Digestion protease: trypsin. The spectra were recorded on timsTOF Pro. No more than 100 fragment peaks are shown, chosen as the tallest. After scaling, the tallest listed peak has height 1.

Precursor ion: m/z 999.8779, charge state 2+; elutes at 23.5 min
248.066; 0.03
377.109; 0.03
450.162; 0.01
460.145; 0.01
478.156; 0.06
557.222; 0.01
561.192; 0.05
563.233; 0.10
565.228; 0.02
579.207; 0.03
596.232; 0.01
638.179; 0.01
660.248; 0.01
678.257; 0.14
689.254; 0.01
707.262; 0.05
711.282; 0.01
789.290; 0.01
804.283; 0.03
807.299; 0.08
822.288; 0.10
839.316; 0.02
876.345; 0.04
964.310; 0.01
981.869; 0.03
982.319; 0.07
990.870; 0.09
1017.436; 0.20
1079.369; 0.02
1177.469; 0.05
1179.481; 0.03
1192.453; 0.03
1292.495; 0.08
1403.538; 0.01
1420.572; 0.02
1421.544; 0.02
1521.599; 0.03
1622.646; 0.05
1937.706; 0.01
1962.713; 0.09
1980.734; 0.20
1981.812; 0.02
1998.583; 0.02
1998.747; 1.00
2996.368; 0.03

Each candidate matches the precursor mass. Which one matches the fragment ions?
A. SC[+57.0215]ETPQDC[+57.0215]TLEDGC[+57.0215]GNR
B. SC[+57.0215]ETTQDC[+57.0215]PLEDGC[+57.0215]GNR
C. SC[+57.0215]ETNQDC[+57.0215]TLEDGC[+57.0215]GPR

Answer: B
Matches among the b and y ions: 11 for A, 18 for B and 6 for C.

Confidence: high, 99%
Assignments: b2 (248.066), b3 (377.109), a4 (450.162), b4-H2O (460.145), b4 (478.156), b5-H2O (561.192), y5 (563.233), b5 (579.207), y6-H2O (660.248), y6 (678.257), b6-H2O (689.254), b6 (707.262), y7-H2O (789.290), b7-H2O (804.283), y7 (807.299), b7 (822.288), y15++ (876.345), b8-H2O (964.310), b8 (982.319), prec-H2O++ (990.870), y9 (1017.436), b9 (1079.369), y10 (1177.469), b10 (1192.453), y11 (1292.495), y12-NH3 (1403.538), y13 (1521.599), y14 (1622.646), prec (1998.747)